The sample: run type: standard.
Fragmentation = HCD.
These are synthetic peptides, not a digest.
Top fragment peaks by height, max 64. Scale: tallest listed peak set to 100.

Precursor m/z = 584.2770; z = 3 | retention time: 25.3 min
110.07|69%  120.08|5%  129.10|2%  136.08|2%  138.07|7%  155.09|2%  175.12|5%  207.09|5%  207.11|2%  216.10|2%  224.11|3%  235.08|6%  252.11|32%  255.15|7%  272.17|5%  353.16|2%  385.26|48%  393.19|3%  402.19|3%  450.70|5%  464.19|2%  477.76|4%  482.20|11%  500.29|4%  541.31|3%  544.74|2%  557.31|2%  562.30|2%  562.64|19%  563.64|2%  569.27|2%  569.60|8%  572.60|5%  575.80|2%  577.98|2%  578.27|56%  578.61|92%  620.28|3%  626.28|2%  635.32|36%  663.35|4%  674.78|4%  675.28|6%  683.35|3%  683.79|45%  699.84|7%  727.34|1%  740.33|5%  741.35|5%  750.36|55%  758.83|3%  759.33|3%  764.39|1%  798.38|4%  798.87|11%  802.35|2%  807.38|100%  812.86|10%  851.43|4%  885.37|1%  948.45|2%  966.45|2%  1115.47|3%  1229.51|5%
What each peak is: 175.12 y1 +R; 272.17 y2 +P; 385.26 y3 +L; 500.29 y4 +D; 663.35 y5 +Y; 764.39 y6 +T; 851.43 y7 +S; 966.45 y8 +D; 635.32 y10++ +FR; 699.84 y11++ +E; 750.36 y12++ +T; 807.38 y13++ +N; 252.11 b2 +HN; 353.16 b3 +T; 482.20 b4 +E; 393.19 b6++ +FR; 450.70 b7++ +D; 544.74 b9++ +ST; 683.79 b11++ +YD; 740.33 b12++ +L; 255.15 y2-NH3; 948.45 y8-H2O; 798.38 y13-H2O++; 798.87 y13-NH3++; 235.08 b2-NH3; 464.19 b4-H2O; 674.78 b11-H2O++; 675.28 b11-NH3++; 224.11 a2; 578.27 parent-H2O+++; 578.61 parent-NH3+++; 216.10 int. NT; 110.07 Imm-H; 120.08 Imm-F; 136.08 Imm-Y
First choice: HNTEFRDSTYDLPR - 99%
Calculated monoisotopic mass: 1749.8071 Da | Mass error: +1.2 ppm | Intensity explained: 85% | Cleavages seen: 12 of 13 | Stretches of unproven order: F5-R6